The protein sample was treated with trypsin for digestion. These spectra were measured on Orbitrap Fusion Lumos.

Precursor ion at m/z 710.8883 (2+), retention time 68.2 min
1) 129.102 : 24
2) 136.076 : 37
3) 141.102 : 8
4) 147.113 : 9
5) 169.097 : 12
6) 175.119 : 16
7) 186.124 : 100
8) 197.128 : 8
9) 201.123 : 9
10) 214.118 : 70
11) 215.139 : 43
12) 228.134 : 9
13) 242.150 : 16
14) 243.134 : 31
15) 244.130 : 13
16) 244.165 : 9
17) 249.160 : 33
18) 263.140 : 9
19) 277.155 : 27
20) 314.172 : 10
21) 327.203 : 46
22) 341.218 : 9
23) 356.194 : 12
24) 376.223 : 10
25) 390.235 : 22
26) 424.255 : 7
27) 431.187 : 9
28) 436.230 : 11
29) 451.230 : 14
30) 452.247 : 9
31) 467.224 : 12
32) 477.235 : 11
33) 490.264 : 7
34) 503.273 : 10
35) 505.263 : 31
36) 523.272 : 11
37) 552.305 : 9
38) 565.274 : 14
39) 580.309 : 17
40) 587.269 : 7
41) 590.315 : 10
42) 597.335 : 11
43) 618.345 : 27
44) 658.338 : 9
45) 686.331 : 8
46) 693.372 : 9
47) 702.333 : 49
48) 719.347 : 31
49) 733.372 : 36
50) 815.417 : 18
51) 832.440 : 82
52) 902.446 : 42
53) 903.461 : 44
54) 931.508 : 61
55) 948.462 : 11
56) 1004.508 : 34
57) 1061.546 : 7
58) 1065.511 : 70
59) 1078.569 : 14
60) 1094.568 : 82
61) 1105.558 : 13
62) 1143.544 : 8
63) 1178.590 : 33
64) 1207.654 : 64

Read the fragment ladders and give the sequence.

Converting the precursor at m/z 710.8883 (2+) to neutral mass gives 1419.762 Da.

y ladder, read from the C-terminal end, beginning with water plus a proton (19.018):
y1 147.113: +128.095 = K
y3 390.235: +243.122 = a gap (could be D + K, or R + S, in either order)
y4 505.263: +115.028 = D
y5 618.345: +113.082 = L/I
y6 733.372: +115.027 = D
y7 832.440: +99.068 = V
y8 931.508: +99.068 = V
y9 1094.568: +163.060 = Y
y10 1207.654: +113.086 = L/I
The whole peptide (MH+) lies 213.12 above the last y ion, matching a gap (could be G + R, or N + V, in either order)

The b ions, taken from the N-terminus, build up from a proton (1.007):
b2 214.118: +213.111 = a gap (could be G + R, or N + V, in either order)
b3 327.203: +113.085 = L/I
b4 490.264: +163.061 = Y

So far the sequence reads <213.111>LYVVDLD<243.122>K, with masses in place of the unread parts. Any L could be I.

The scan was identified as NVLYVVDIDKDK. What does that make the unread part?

The gap of 213.111 is NV, calculated 213.111.
The gap of 243.122 is KD, calculated 243.122.
Its calculated mass is 1419.761 Da, and the precursor gives 1419.762.

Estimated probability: 0.99
Ion assignments: 129.102 -> y_1-H2O; 136.076 -> Imm-Y; 147.113 -> y_1; 186.124 -> a_2; 214.118 -> b_2; 244.130 -> y_2-H2O; 249.160 -> internal-LY-CO; 263.140 -> internal-YV; 277.155 -> internal-LY; 314.172 -> internal-VVD; 327.203 -> b_3; 376.223 -> internal-VLY; 390.235 -> y_3; 477.235 -> internal-YVVD; 490.264 -> b_4; 505.263 -> y_4; 618.345 -> y_5; 733.372 -> y_6; 815.417 -> y_7-NH3; 832.440 -> y_7; 931.508 -> y_8; 1094.568 -> y_9; 1207.654 -> y_10